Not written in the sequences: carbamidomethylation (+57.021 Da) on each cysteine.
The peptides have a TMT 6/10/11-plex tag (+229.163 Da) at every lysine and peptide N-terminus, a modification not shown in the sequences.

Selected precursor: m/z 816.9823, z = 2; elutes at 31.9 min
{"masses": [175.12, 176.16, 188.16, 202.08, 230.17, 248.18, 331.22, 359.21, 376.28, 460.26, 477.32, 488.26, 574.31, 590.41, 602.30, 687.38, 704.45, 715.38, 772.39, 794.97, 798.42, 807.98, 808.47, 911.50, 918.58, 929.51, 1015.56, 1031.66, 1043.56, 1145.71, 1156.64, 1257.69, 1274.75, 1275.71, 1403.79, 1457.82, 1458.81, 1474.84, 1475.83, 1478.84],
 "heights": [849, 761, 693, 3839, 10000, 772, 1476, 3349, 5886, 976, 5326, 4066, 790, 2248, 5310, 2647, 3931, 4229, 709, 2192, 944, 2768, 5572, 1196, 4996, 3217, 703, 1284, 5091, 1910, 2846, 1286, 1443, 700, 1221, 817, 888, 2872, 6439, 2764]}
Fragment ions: 376.28 y1+ +K | 477.32 y2+ +T | 590.41 y3+ +I | 704.45 y4+ +N | 918.58 y6+ +TL | 1031.66 y7+ +I | 1145.71 y8+ +N | 1274.75 y9+ +E | 359.21 b1+ +E | 488.26 b2+ +E | 602.30 b3+ +N | 715.38 b4+ +I | 929.51 b6+ +TL | 1043.56 b7+ +N | 1156.64 b8+ +I | 1257.69 b9+ +T | 798.42 b5-H2O+ | 911.50 b6-H2O+ | 331.22 a1+ | 460.26 a2+ | 574.31 a3+ | 687.38 a4+ | 1015.56 a7+ | 807.98 p-H2O++ | 808.47 p-NH3++ | 230.17 cleaved tag
Proposed peptide: EENITLNITK (confidence 99%)
PTMs: only the fixed ones; Calculated mass: 1631.9500 Da; Precursor mass error: +0.0 ppm; Intensity explained: 77%; Precursor neutral mass: 1631.950 Da; Order not fixed by the main ion series: T5-L6

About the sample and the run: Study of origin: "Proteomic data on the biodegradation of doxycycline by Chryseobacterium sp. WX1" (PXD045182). The analysed material came from Chryseobacterium sp. P567. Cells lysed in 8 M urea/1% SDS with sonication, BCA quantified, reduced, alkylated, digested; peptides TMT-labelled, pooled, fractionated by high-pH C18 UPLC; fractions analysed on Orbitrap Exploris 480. Experimental condition: strain: WX1; material: cells; time: 24 h; medium: doxycycline degradation medium. Protein digestion was performed with trypsin. The peptide ions were fragmented by HCD; the mass spectrometer was Orbitrap Exploris 480.